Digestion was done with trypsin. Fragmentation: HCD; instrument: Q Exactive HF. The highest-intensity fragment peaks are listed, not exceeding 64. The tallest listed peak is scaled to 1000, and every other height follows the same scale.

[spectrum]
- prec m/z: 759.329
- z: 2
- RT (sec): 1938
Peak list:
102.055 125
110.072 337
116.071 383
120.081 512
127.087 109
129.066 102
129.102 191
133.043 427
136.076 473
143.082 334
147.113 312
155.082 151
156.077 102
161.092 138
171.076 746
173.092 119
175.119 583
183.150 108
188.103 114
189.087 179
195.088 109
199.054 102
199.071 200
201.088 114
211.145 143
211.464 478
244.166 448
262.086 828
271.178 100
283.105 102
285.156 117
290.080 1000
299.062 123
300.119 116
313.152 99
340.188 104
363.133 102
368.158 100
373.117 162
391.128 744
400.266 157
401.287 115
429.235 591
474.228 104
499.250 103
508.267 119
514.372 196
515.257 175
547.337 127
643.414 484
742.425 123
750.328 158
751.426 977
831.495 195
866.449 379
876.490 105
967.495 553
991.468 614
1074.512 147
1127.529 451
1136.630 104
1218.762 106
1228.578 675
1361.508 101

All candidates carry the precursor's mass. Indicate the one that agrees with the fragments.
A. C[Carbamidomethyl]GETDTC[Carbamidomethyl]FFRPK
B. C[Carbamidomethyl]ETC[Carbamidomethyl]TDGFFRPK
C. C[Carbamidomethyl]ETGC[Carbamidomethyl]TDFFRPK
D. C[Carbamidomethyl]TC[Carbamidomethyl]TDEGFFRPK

Pick B, C[Carbamidomethyl]ETC[Carbamidomethyl]TDGFFRPK. Matched b and y ion counts: 4 for A, 11 for B, 8 for C and 6 for D.

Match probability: 0.99
Annotation: 290.080: b2+, 751.426: y6+, 262.086: a2+, 391.128: b3+, 1228.578: y10+, 967.495: y8+, 120.081: imm(F), 1127.529: y9+, 244.166: y2+, 133.043: a1+, 866.449: y7+, 147.113: y1+, 129.102: y1-H2O+, 373.117: b3-H2O+, 750.328: precursor-H2O++, 400.266: y3+, 547.337: y4+, 102.055: imm(E), 508.267: int. GFFR, 363.133: a3+